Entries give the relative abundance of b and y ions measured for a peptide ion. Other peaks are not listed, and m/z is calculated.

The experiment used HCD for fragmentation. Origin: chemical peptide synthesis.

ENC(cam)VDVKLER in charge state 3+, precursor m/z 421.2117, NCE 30
175.119 <181> = y1+
209.126 <11> = y3++
244.093 <14> = b2+
273.174 <394> = y4++
304.162 <180> = y2+
322.708 <765> = y5++
380.222 <933> = y6++
404.123 <16> = b3+
417.246 <999> = y3+
429.756 <261> = y7++
509.771 <329> = y8++
545.341 <728> = y4+
566.793 <54> = y9++
644.409 <179> = y5+
759.436 <385> = y6+
858.504 <80> = y7+

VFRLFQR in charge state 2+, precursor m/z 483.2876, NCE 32
175.119 <999> = y1+
247.144 <193> = b2+
303.178 <79> = y2+
360.219 <155> = y5++
396.232 <21> = b6++
403.245 <296> = b3+
433.753 <174> = y6++
450.246 <279> = y3+
516.329 <109> = b4+
563.330 <682> = y4+
663.398 <335> = b5+
791.456 <629> = b6+

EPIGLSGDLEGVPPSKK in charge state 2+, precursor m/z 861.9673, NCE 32
147.113 <17> = y1+
227.103 <26> = b2+
275.208 <17> = y2+
340.187 <8> = b3+
362.240 <16> = y3+
397.208 <27> = b4+
459.293 <73> = y4+
510.292 <34> = b5+
556.345 <999> = y5+
597.324 <7> = b6+
607.325 <28> = y12++
655.414 <19> = y6+
663.867 <7> = y13++
692.378 <47> = y14++
712.435 <72> = y7+
748.920 <20> = y15++
769.373 <7> = b8+
797.446 <54> = y16++
841.478 <45> = y8+
882.457 <17> = b9+
954.562 <65> = y9+
1011.499 <4> = b10+
1068.521 <25> = b11+
1069.589 <27> = y10+
1126.610 <107> = y11+
1167.589 <58> = b12+
1213.642 <217> = y12+
1326.726 <25> = y13+
1383.748 <72> = y14+
1496.832 <20> = y15+

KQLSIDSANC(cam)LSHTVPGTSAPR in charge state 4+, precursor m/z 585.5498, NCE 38
172.108 <7> = y3++
175.119 <115> = y1+
257.161 <43> = b2+
266.148 <15> = y5++
272.172 <174> = y2+
343.185 <372> = y7++
370.245 <130> = b3+
386.714 <19> = b7++
422.232 <51> = b8++
430.241 <329> = y4+
457.277 <159> = b4+
511.773 <27> = y10++
531.289 <231> = y5+
555.289 <32> = y11++
559.269 <23> = b10++
570.361 <82> = b5+
588.310 <497> = y6+
611.831 <15> = y12++
628.307 <11> = y18+++
659.327 <15> = b12++
685.363 <999> = y7+
691.846 <31> = y13++
727.856 <48> = b13++
748.867 <41> = y14++
772.420 <101> = b7+
778.380 <64> = b14++
784.431 <87> = y8+
827.902 <17> = y16++
827.914 <17> = b15++
843.457 <87> = b8+
885.479 <119> = y9+
957.500 <32> = b9+
1022.538 <45> = y10+
1109.570 <53> = y11+
1117.531 <21> = b10+
1230.615 <14> = b11+
1317.647 <28> = b12+

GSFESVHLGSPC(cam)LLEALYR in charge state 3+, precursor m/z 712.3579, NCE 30
145.061 <63> = b2+
175.119 <153> = y1+
292.129 <56> = b3+
338.182 <192> = y2+
382.719 <39> = y6++
421.172 <48> = b4+
451.266 <151> = y3+
522.303 <576> = y4+
549.764 <52> = b11++
567.802 <426> = y9++
629.780 <101> = b12++
651.346 <999> = y5+
686.322 <56> = b13++
744.331 <64> = b7+
764.430 <870> = y6+
764.901 <144> = y13++
814.435 <64> = y14++
857.415 <102> = b8+
857.951 <83> = y15++
877.514 <399> = y7+
914.437 <108> = b9+
922.472 <128> = y16++
996.006 <103> = y17++
1001.469 <299> = b10+
1037.545 <152> = y8+
1134.598 <106> = y9+
1258.552 <151> = b12+
1278.651 <93> = y11+
1371.636 <111> = b13+
1391.735 <47> = y12+

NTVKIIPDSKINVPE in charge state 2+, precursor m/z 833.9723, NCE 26
148.060 <13> = y1+
216.098 <96> = b2+
245.113 <999> = y2+
315.166 <130> = b3+
344.182 <63> = y3+
443.261 <61> = b4+
458.225 <14> = y4+
548.822 <9> = b10++
556.345 <300> = b5+
571.309 <6> = y5+
605.364 <43> = b11++
662.385 <119> = b12++
669.429 <641> = b6+
676.893 <55> = y12++
699.404 <10> = y6+
711.919 <448> = b13++
726.427 <40> = y13++
760.446 <41> = b14++
766.482 <12> = b7+
786.436 <46> = y7+
881.509 <61> = b8+
901.463 <9> = y8+
968.541 <35> = b9+
998.515 <268> = y9+
1096.636 <22> = b10+
1111.599 <107> = y10+
1209.720 <45> = b11+
1224.683 <56> = y11+
1323.763 <34> = b12+
1352.778 <36> = y12+
1422.832 <212> = b13+

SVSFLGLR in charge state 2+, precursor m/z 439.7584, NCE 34
175.119 <188> = y1+
187.108 <207> = b2+
274.140 <30> = b3+
288.203 <12> = y2+
345.224 <148> = y3+
458.309 <206> = y4+
605.377 <130> = y5+
692.409 <999> = y6+

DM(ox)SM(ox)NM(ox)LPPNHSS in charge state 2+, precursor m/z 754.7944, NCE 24
263.070 <64> = b2+
330.141 <29> = y3+
350.102 <17> = b3+
497.137 <18> = b4+
541.237 <77> = y5+
623.763 <82> = y11++
638.289 <999> = y6+
658.757 <18> = b11++
702.273 <34> = b12++
751.373 <72> = y7+
758.215 <79> = b6+
871.299 <317> = b7+
898.409 <22> = y8+
968.352 <17> = b8+
1012.452 <40> = y9+
1159.487 <17> = y10+
1246.519 <47> = y11+

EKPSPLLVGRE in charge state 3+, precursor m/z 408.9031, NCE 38
148.060 <40> = y1+
181.095 <3> = y3++
221.618 <3> = b4++
230.629 <18> = y4++
258.145 <137> = b2+
270.145 <29> = b5++
304.162 <32> = y2+
355.198 <255> = b3+
361.183 <682> = y3+
392.240 <10> = y7++
442.230 <162> = b4+
460.251 <999> = y4+
539.282 <26> = b5+
573.336 <609> = y5+
652.366 <42> = b6+
686.420 <69> = y6+
783.472 <17> = y7+
870.504 <4> = y8+

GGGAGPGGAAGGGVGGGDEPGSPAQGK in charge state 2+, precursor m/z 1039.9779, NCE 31
147.113 <19> = y1+
204.134 <189> = y2+
243.109 <31> = b4+
300.130 <47> = b5+
332.193 <168> = y3+
397.183 <89> = b6+
403.230 <60> = y4+
454.204 <67> = b7+
500.283 <934> = y5+
511.226 <91> = b8+
582.263 <224> = b9+
587.315 <127> = y6+
644.336 <66> = y7+
653.300 <186> = b10+
710.322 <67> = b11+
741.389 <999> = y8+
749.350 <69> = y18++
767.343 <59> = b12+
824.365 <68> = b13+
870.432 <196> = y9+
890.416 <235> = y22++
918.927 <63> = y23++
923.433 <166> = b14+
980.454 <45> = b15+
985.458 <39> = y10+
1042.480 <93> = y11+
1099.501 <119> = y12+
1156.523 <411> = y13+
1209.524 <70> = b18+
1255.591 <52> = y14+
1312.613 <124> = y15+
1338.567 <107> = b19+
1369.634 <113> = y16+
1426.656 <305> = y17+
1497.693 <155> = y18+
1568.730 <59> = y19+
1579.673 <53> = b22+
1625.751 <41> = y20+

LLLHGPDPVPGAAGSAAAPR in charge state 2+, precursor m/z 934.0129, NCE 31
175.119 <15> = y1+
227.175 <89> = b2+
272.172 <48> = y2+
340.259 <16> = b3+
343.209 <14> = y3+
414.246 <7> = y4+
463.246 <46> = y11++
477.318 <200> = b4+
485.283 <12> = y5+
534.340 <178> = b5+
561.307 <15> = y13++
572.315 <8> = y6+
629.337 <260> = y7+
667.347 <11> = y15++
695.857 <46> = y16++
700.374 <31> = y8+
727.394 <7> = b16++
746.420 <319> = b7+
764.387 <518> = y17++
771.411 <18> = y9+
820.929 <97> = y18++
828.432 <26> = y10+
843.472 <10> = b8+
877.471 <27> = y19++
925.485 <551> = y11+
942.541 <117> = b9+
1024.553 <23> = y12+
1121.606 <999> = y13+
1167.652 <5> = b12+
1236.633 <35> = y14+
1238.689 <8> = b13+
1333.686 <249> = y15+
1390.707 <398> = y16+
1524.817 <12> = b17+
1527.766 <36> = y17+
1595.854 <12> = b18+

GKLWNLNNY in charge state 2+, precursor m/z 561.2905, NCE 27
182.081 <999> = y1+
186.124 <723> = b2+
296.124 <629> = y2+
299.208 <339> = b3+
300.169 <203> = b5++
356.711 <34> = b6++
410.167 <282> = y3+
413.732 <66> = b7++
470.754 <183> = b8++
485.287 <864> = b4+
523.251 <118> = y4+
599.330 <254> = b5+
637.294 <115> = y5+
712.414 <382> = b6+
823.373 <40> = y6+
826.457 <388> = b7+
936.457 <34> = y7+
940.500 <402> = b8+